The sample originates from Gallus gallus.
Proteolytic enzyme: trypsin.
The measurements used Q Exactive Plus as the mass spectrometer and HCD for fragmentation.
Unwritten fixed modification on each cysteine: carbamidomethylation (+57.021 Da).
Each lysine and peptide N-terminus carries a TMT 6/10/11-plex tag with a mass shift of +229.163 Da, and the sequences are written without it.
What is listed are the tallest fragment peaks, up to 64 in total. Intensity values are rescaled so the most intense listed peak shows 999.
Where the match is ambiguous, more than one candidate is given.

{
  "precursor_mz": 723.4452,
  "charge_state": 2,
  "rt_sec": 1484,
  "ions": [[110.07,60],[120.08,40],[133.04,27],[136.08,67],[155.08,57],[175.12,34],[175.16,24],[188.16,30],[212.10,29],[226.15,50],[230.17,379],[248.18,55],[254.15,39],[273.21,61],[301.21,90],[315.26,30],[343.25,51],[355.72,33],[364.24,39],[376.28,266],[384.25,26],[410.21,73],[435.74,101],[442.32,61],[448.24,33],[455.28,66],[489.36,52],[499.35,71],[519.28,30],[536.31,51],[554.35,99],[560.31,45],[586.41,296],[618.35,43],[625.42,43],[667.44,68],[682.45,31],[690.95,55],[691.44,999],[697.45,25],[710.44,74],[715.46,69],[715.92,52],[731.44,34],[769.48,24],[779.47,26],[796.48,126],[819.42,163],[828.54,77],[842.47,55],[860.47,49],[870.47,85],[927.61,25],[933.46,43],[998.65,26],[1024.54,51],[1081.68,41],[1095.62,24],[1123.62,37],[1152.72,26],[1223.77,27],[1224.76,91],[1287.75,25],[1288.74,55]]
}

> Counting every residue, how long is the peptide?
Peptide length = 9 residues.

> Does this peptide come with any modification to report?
Yes, it carries oxidation on M2.

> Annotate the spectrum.
376.28 -> y(1)+ +K, 489.36 -> y(2)+ +L, 586.41 -> y(3)+ +P, 715.46 -> y(4)+ +E, 828.54 -> y(5)+ +L, 927.61 -> y(6)+ +V, 998.65 -> y(7)+ +A, 301.21 -> b(1)+ +A, 448.24 -> b(2)+ +M(+15.99), 519.28 -> b(3)+ +A, 618.35 -> b(4)+ +V, 731.44 -> b(5)+ +L, 860.47 -> b(6)+ +E, 697.45 -> y(4)-H2O+, 1081.68 -> y(8)-CH4SO+, 384.25 -> b(2)-CH4SO+, 455.28 -> b(3)-CH4SO+, 554.35 -> b(4)-CH4SO+, 667.44 -> b(5)-CH4SO+, 796.48 -> b(6)-CH4SO+, 842.47 -> b(6)-H2O+, 273.21 -> a(1)+, 691.44 -> precursor-CH4SO++, 230.17 -> whole tag

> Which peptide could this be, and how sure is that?
AM(+15.99)AVLEPLK [near certain]